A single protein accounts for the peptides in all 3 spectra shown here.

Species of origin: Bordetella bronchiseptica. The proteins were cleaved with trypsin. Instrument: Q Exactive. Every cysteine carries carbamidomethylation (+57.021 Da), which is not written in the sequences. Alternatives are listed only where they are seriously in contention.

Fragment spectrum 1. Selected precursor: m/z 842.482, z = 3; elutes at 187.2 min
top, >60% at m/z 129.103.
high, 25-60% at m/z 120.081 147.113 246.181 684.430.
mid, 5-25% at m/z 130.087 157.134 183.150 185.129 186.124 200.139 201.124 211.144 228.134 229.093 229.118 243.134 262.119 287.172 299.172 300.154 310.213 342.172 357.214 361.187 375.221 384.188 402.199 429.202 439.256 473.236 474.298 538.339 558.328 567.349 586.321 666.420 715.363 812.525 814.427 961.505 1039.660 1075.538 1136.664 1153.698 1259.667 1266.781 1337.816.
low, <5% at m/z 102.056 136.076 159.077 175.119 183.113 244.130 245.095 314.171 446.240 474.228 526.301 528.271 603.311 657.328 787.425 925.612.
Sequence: TGKDAIEVFNLAINNIKPIVEVK
ID confidence: 99%
Annotation: y1+ at 147.113; y2+ at 246.181; y3+ at 375.221; y4+ at 474.298; y6+ at 684.430; y7+ at 812.525; y8+ at 925.612; y9+ at 1039.660; y10+ at 1153.698; y11+ at 1266.781; y12+ at 1337.816; b2+ at 159.077; b3+ at 287.172; b4+ at 402.199; b5+ at 473.236; b6+ at 586.321; b7+ at 715.363; b8+ at 814.427; b9+ at 961.505; b10+ at 1075.538; b12+ at 1259.667; y1-H2O+ at 129.103; y1-NH3+ at 130.087; y3-H2O+ at 357.214; y6-H2O+ at 666.420; y10-NH3+ at 1136.664; b4-H2O+ at 384.188; a6+ at 558.328; internal-AI-CO at 157.134; internal-PI-CO at 183.150; internal-AI at 185.129; internal-GK at 186.124; internal-NL-CO at 200.139; internal-EV-CO at 201.124; internal-PI at 211.144; internal-NL at 228.134; internal-NN at 229.093; internal-EV at 229.118; internal-IE at 243.134; internal-KD at 244.130; internal-FN at 262.119; internal-NLA at 299.172; internal-DAI at 300.154; internal-PIV at 310.213; internal-AIE at 314.171; internal-VFN at 361.187; internal-DAIE at 429.202; internal-PIVE at 439.256; internal-FNLA at 446.240; immonium E at 102.056; immonium F at 120.081

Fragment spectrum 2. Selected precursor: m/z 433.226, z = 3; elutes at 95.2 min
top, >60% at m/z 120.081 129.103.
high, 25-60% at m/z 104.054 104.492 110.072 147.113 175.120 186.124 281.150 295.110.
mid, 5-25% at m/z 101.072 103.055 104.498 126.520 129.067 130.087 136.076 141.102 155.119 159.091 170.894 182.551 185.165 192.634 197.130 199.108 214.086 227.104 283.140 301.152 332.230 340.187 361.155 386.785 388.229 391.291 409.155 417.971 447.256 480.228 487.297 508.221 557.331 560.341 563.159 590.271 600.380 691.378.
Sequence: FM[+15.9949]NVVMLDGKK
ID confidence: 99%
Annotation: y1+ at 147.113; y3+ at 332.230; y4+ at 447.256; y5+ at 560.341; y6+ at 691.378; b2+ at 295.110; b3+ at 409.155; b4+ at 508.221; y1-H2O+ at 129.103; y1-NH3+ at 130.087; b5-NH3+ at 590.271; a4+ at 480.228; internal-DGK at 301.152; internal-M[+15.9949]NV at 361.155; immonium M at 104.054; immonium F at 120.081

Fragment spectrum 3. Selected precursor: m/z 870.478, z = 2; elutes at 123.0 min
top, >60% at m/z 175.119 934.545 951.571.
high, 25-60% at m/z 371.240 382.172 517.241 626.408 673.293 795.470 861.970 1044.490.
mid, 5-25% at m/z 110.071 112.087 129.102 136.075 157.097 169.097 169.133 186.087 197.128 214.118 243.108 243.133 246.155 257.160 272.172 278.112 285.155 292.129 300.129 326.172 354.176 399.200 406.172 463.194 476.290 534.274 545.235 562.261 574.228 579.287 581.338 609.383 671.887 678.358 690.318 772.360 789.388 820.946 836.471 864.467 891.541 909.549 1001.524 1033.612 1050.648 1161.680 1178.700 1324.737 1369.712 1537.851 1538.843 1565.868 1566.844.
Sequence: VGGANYQVPVEVRPVR
ID confidence: 99%
Annotation: y1+ at 175.119; y3+ at 371.240; y5+ at 626.408; y8+ at 951.571; y8++ at 476.290; y9+ at 1050.648; y10+ at 1178.700; y15++ at 820.946; b2+ at 157.097; b3+ at 214.118; b4+ at 285.155; b5+ at 399.200; b6+ at 562.261; b7+ at 690.318; b8+ at 789.388; b13+ at 1369.712; y2-NH3+ at 257.160; y5-NH3+ at 609.383; y8-NH3+ at 934.545; y9-NH3+ at 1033.612; y10-NH3+ at 1161.680; y10-NH3++ at 581.338; y11-NH3+ at 1324.737; y14-NH3+ at 1566.844; b5-NH3+ at 382.172; b6-NH3+ at 545.235; b7-NH3+ at 673.293; b8-NH3+ at 772.360; a2+ at 129.102; prec-NH3++ at 861.970; internal-VP-CO at 169.133; internal-AN at 186.087; internal-VP at 197.128; internal-GAN at 243.108; internal-NY at 278.112; internal-YQ at 292.129; internal-GGAN at 300.129; internal-PVE at 326.172; internal-NYQ at 406.172; immonium R-NH3 at 112.087; immonium Y at 136.075

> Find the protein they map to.
Small ribosomal subunit protein uS7 (rpsG, Q7WRC8).

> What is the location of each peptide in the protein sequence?
FMNVVMLDGKK (26-36), TGKDAIEVFNLAINNIKPIVEVK (54-76), VGGANYQVPVEVRPVR (80-95).

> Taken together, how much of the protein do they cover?
32% of the sequence (50 out of 156 residues).